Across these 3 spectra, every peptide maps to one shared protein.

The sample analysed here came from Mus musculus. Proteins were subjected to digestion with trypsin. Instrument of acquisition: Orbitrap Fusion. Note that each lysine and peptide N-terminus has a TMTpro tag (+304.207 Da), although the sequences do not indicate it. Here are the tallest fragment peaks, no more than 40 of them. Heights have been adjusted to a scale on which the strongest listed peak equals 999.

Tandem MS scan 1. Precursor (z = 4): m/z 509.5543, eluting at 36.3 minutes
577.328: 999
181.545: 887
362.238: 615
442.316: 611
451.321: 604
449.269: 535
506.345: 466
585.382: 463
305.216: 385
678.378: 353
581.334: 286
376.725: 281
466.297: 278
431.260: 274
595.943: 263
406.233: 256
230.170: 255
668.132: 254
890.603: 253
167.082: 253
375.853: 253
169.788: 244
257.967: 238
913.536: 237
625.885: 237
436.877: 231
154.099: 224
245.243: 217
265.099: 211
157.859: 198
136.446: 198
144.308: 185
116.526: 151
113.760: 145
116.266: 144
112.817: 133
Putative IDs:
1. GSQTTSGTQKK (prob. 99%)
Fragment ions: 305.216 (intact tag) | 362.238 (b1+) | 431.260 (b2-H2O+) | 442.316 (y2++) | 449.269 (b2+) | 451.321 (y1+) | 506.345 (y3++) | 577.328 (b3+) | 585.382 (y5++) | 678.378 (b4+)

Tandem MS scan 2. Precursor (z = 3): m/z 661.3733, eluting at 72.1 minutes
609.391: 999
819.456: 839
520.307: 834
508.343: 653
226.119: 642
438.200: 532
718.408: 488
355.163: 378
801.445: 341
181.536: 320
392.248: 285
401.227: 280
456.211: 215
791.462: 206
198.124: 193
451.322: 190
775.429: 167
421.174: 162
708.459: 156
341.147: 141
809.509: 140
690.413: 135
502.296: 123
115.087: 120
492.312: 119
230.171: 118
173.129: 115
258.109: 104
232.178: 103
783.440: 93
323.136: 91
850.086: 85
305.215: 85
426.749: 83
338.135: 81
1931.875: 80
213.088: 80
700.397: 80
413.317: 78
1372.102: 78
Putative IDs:
1. SQPTTPQETVTGK (prob. 99%)
Fragment ions: 198.124 (internal QP-CO) | 226.119 (internal QP) | 258.109 (internal QE) | 305.215 (intact tag) | 355.163 (internal PQE) | 392.248 (b1+) | 451.322 (y1+) | 456.211 (internal TPQE) | 492.312 (a2+) | 502.296 (b2-H2O+) | 508.343 (y2+) | 520.307 (b2+) | 609.391 (y3+) | 690.413 (a4+) | 700.397 (b4-H2O+) | 708.459 (y4+) | 718.408 (b4+) | 791.462 (a5+) | 801.445 (b5-H2O+) | 809.509 (y5+) | 819.456 (b5+)

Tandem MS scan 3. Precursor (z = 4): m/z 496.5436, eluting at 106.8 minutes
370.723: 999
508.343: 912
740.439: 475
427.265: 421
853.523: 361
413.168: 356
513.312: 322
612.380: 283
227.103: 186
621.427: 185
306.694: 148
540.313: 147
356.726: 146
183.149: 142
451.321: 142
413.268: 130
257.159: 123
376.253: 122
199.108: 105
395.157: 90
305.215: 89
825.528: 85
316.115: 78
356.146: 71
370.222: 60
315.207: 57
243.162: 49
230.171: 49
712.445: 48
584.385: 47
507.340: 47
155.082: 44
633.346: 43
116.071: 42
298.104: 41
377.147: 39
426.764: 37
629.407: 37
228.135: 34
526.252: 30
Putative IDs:
1. AHVQIPEEGPIGK (prob. 99%)
Fragment ions: 155.082 (internal GP) | 199.108 (internal PE-CO) | 227.103 (internal PE) | 228.135 (internal VQ) | 257.159 (b2++) | 298.104 (internal EEG-H2O) | 305.215 (intact tag) | 306.694 (b3++) | 316.115 (internal EEG) | 356.146 (internal PEE) | 370.723 (b4++) | 376.253 (b1+) | 413.168 (internal PEEG) | 427.265 (b5++) | 451.321 (y1+) | 508.343 (y2+) | 513.312 (b2+) | 540.313 (b7++) | 584.385 (a3+) | 612.380 (b3+) | 621.427 (y3+) | 633.346 (b9++) | 712.445 (a4+) | 740.439 (b4+) | 825.528 (a5+) | 853.523 (b5+)

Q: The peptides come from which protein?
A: Protein piccolo (Pclo, Q9QYX7).